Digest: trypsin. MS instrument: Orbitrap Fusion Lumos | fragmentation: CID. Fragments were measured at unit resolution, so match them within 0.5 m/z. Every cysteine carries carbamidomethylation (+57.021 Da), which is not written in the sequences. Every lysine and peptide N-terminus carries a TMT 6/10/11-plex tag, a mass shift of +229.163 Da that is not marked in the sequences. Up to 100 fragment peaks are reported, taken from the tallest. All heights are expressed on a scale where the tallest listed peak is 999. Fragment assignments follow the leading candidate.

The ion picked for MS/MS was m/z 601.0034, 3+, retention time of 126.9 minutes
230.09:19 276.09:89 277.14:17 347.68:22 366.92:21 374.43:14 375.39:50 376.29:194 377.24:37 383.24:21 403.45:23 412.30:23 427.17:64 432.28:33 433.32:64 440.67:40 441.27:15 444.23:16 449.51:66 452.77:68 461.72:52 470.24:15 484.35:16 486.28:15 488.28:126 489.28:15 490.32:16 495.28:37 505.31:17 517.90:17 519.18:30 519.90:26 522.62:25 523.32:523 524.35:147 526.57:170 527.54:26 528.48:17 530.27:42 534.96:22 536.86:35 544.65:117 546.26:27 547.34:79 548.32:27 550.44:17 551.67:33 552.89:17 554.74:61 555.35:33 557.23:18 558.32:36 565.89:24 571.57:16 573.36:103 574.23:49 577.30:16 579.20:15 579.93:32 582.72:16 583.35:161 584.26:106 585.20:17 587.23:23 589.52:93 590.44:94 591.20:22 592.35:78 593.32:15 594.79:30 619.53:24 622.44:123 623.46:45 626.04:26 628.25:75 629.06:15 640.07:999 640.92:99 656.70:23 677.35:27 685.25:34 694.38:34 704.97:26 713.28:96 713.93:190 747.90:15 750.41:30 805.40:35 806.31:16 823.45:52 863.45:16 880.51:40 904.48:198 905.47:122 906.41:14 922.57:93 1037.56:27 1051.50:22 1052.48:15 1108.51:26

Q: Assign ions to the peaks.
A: 376.29 (y1 +K), 523.32 (y2 +F), 622.44 (y3 +V), 750.41 (y4 +Q), 449.51 (y5²⁺ +F), 805.40 (b5), 904.48 (b6 +V), 1051.50 (b7 +F), 526.57 (b7²⁺), 590.44 (b8²⁺ +Q), 640.07 (b9²⁺ +V), 713.28 (b10²⁺ or y10²⁺), 524.35 (y2 iso1), 623.46 (y3 iso1), 806.31 (b5 iso1), 905.47 (b6 iso1), 1052.48 (b7 iso1)

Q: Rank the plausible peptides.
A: M(+15.99)LDEAVFQVFK - 99%

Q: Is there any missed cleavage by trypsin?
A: The peptide contains none.

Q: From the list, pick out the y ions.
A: y1, y2, y3, y4 and y5.

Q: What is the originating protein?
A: Neuron navigator 1 (NAV1, Q8NEY1), residues 1457 to 1467.